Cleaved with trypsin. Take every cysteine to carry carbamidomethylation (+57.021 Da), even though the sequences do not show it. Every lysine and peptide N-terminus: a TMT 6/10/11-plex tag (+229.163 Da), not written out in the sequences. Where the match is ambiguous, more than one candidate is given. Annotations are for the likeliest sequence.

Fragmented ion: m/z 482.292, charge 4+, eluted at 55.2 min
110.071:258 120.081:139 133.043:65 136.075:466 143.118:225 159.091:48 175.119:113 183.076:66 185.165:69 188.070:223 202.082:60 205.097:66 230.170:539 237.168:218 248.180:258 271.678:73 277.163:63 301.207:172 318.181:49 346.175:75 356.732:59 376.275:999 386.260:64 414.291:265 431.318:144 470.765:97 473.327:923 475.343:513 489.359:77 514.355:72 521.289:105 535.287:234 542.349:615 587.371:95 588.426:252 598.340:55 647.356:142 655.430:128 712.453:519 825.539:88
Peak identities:
ion	m/z
internal SN	202.082
cleaved tag	230.170
y2++	237.168
b1	301.207
y1	376.275
b2	414.291
y2	473.327
a3	514.355
b3	542.349
y3	587.371
b4	655.430
b5	712.453
b6	825.539
Ranked matches:
1. ALQLGIEASNINPK: very high, 99%
Chemical formula: C80[13C]8H150N20[15N]2O25; Intensity explained: 54%; Cleavages seen: 9 of 13; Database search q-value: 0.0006; Observed mass: 1925.139 Da